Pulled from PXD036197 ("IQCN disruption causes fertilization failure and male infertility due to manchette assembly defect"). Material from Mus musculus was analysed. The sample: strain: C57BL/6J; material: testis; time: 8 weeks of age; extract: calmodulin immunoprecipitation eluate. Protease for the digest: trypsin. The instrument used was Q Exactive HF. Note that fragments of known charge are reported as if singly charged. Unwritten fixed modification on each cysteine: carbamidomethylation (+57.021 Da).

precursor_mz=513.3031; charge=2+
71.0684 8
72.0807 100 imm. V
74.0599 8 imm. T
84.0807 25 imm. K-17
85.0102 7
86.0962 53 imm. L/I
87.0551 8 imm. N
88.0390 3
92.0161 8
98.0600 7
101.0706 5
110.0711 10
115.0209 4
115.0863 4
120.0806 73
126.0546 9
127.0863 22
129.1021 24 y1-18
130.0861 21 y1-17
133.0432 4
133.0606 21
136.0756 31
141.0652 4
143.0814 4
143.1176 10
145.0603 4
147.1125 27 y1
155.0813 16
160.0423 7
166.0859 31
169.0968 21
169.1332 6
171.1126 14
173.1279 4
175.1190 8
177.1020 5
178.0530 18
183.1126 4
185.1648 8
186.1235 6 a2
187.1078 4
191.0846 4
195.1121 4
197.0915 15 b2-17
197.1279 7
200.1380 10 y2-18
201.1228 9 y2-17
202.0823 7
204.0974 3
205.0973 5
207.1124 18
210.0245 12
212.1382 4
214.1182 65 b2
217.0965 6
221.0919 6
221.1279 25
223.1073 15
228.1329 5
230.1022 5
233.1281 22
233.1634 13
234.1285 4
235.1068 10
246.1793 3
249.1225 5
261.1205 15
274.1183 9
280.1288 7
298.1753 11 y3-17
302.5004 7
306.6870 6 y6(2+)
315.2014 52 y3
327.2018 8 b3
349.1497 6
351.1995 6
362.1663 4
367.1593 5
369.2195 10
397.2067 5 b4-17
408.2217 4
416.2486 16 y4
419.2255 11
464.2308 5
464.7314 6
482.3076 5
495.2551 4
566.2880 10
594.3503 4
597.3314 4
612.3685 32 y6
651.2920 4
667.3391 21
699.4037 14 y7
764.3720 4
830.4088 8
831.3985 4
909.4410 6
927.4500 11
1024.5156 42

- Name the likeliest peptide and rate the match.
  VNLSPVTPAK, firm

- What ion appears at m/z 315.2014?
  The peak at m/z 315.2014 is the ion y3, which here means the last 3 residues (PAK), charge 1+.